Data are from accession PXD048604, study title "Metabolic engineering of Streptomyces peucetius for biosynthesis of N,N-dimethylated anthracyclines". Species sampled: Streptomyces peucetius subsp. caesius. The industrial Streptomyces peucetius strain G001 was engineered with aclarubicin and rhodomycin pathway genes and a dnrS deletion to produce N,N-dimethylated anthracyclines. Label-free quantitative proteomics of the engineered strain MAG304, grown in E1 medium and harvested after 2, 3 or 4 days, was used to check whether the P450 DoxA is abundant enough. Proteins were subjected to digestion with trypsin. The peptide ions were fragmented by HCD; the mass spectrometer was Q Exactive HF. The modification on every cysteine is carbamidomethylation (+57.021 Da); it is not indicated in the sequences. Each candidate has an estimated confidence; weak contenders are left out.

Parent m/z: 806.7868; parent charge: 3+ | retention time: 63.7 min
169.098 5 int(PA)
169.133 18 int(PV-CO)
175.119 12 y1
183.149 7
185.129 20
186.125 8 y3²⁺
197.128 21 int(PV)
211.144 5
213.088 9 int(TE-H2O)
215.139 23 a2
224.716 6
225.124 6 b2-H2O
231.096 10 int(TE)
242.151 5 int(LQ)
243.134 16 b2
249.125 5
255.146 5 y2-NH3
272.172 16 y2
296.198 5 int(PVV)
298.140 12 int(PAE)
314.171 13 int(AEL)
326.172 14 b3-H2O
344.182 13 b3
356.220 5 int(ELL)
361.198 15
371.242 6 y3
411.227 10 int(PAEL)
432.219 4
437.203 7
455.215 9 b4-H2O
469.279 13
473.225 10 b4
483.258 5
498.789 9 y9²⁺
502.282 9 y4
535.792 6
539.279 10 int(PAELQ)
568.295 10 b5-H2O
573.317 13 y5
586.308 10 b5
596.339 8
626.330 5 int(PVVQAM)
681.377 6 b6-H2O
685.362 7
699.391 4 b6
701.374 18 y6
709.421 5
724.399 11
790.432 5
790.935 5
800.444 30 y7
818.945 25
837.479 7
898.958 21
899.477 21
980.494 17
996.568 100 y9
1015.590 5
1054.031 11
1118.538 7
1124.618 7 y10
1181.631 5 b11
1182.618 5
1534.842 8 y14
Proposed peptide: ELTELLGKPAELQPVVQAMVPR (99%)
Backbone bonds with an ion: 16 of 21
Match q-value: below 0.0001
Precursor neutral mass: 2417.339 Da
Order not shown by the fragments: E1-L2, G7-K8, P9-E11, P14-V15